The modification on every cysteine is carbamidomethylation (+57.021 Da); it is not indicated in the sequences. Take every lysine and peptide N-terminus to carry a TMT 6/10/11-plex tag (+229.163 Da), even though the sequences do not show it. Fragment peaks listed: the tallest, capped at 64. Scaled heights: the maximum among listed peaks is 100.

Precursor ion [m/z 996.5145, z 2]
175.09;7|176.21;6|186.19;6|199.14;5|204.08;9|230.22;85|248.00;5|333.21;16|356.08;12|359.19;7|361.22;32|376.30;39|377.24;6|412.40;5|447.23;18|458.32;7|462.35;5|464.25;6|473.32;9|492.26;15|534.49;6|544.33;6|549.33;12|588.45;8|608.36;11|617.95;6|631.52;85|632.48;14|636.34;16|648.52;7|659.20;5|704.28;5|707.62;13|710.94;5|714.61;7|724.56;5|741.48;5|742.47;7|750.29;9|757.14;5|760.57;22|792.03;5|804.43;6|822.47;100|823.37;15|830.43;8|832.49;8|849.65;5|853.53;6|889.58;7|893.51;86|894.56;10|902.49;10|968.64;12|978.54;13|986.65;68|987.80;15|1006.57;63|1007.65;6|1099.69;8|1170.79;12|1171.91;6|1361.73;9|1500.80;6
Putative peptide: MMGSADALPEEPSAK, confident, 99%
Modifications: only the fixed ones; Precursor mass error: +1.8 ppm; Bonds covered: 13 of 14; From protein: Ubiquitin carboxyl-terminal hydrolase 14 (USP14, P54578); Location: 71-85; Species: Homo sapiens; Precursor neutral mass: 1991.014 Da; Termini: one end was not made by the enzyme; Order not fixed by the main ion series: S13-A14
Peak annotations:
175.09;7 (?)|176.21;6 (?)|186.19;6 (?)|199.14;5 (?)|204.08;9 (?)|230.22;85 (?)|248.00;5 (?)|333.21;16 (a1+)|356.08;12 (?)|359.19;7 (?)|361.22;32 (b1+)|376.30;39 (y1+)|377.24;6 (y1+ isotope)|412.40;5 (?)|447.23;18 (?)|458.32;7 (?)|462.35;5 (?)|464.25;6 (a2+)|473.32;9 (?)|492.26;15 (b2+)|534.49;6 (y3+)|544.33;6 (?)|549.33;12 (b3+)|588.45;8 (?)|608.36;11 (a4+)|617.95;6 (?)|631.52;85 (y4+)|632.48;14 (y4+ isotope)|636.34;16 (b4+)|648.52;7 (?)|659.20;5 (?)|704.28;5 (?)|707.62;13 (b5+)|710.94;5 (?)|714.61;7 (?)|724.56;5 (?)|741.48;5 (?)|742.47;7 (y5-H2O+)|750.29;9 (?)|757.14;5 (?)|760.57;22 (y5+)|792.03;5 (?)|804.43;6 (b6-H2O+)|822.47;100 (b6+)|823.37;15 (b6+ isotope)|830.43;8 (?)|832.49;8 (?)|849.65;5 (?)|853.53;6 (?)|889.58;7 (y6+)|893.51;86 (b7+)|894.56;10 (b7+ isotope)|902.49;10 (?)|968.64;12 (y7-H2O+)|978.54;13 (a8+)|986.65;68 (y7+)|987.80;15 (?)|1006.57;63 (b8+)|1007.65;6 (b8+ isotope)|1099.69;8 (y8+)|1170.79;12 (y9+)|1171.91;6 (y9+ isotope)|1361.73;9 (b11+)|1500.80;6 (y13+)

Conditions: The sample material stems from Homo sapiens. Enzyme used for proteolysis: trypsin. For these measurements the instrument was Orbitrap Fusion and fragmentation was done by HCD. Expect fragment mass errors of up to 0.5 m/z.